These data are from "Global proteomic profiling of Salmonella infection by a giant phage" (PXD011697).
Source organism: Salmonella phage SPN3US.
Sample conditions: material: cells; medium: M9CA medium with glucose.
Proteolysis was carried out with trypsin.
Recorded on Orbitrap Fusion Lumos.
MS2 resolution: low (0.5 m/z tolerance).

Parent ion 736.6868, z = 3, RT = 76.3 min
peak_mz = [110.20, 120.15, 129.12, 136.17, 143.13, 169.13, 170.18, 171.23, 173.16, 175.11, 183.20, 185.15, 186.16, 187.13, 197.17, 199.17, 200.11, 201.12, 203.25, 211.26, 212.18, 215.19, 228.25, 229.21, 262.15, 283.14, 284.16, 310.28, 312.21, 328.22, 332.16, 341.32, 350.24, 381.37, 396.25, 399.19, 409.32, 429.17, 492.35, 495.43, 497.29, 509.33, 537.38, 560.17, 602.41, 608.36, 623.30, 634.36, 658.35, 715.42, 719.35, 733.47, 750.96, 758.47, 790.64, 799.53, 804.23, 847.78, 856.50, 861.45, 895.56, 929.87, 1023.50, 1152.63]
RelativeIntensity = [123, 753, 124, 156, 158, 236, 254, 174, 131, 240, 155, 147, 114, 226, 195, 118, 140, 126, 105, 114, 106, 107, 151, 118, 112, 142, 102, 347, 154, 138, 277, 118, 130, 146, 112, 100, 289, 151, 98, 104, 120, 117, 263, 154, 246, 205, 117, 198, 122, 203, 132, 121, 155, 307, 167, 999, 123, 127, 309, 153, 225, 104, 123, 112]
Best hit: N(+0.98)SFFNPANYEQHGVGLASVR, 0.95
Mass error: -0.5 ppm
Precursor neutral mass: 2207.039 Da
Order not fixed by the main ion series: N1-S2, G13-V14, G15-V19
Annotated peaks:
H immonium 110.20
F immonium 120.15
Y immonium 136.17
y1 175.11
b2-H2O 185.15
b2 203.25
b3-H2O 332.16
b3 350.24
b4 497.29
y6 602.41
y12(2+) 658.35
y13(2+) 715.42
y14(2+) 750.96
y8 758.47
y15(2+) 799.53
b14(2+) 804.23
y16(2+) 856.50
y9 895.56
y17(2+) 929.87
y10 1023.50
y11 1152.63